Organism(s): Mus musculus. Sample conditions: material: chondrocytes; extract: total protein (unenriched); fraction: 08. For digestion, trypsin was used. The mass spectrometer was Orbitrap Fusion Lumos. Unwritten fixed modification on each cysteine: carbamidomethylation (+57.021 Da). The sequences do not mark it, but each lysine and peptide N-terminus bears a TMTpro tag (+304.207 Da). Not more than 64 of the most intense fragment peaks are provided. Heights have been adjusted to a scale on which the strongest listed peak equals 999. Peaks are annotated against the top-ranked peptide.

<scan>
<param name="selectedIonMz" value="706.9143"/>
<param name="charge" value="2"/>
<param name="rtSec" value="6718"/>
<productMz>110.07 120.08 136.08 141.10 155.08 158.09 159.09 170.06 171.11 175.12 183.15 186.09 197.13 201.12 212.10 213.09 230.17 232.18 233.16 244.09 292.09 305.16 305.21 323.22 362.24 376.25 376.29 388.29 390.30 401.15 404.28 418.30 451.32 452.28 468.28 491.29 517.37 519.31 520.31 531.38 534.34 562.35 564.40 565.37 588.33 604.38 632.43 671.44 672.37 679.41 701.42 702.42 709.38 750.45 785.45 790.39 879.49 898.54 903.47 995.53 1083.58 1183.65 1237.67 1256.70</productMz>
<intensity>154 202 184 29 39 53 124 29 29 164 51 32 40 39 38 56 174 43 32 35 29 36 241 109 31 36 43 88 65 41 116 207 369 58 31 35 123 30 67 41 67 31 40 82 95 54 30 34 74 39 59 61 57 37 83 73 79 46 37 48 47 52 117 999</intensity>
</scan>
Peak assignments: y1 175.12; y4 534.34; y8 995.53; b1 418.30; b2 565.37; b3 679.41; b4 750.45; b5 879.49; y1-NH3 158.09; y2-NH3 305.16; a1 390.30; imm F 120.08; intact tag 305.21
Peptide call: IFNAEVLFR
ID confidence: firm
PTMs: only the fixed ones | Calculated monoisotopic mass: 1411.8148 Da | Error: -0.6 ppm | Matched intensity: 23% | Bonds covered: 6 of 8 | From protein: Developmentally-regulated GTP-binding protein 2 (Drg2, Q9QXB9) | Species: Mus musculus | Observed mass: 1411.814 Da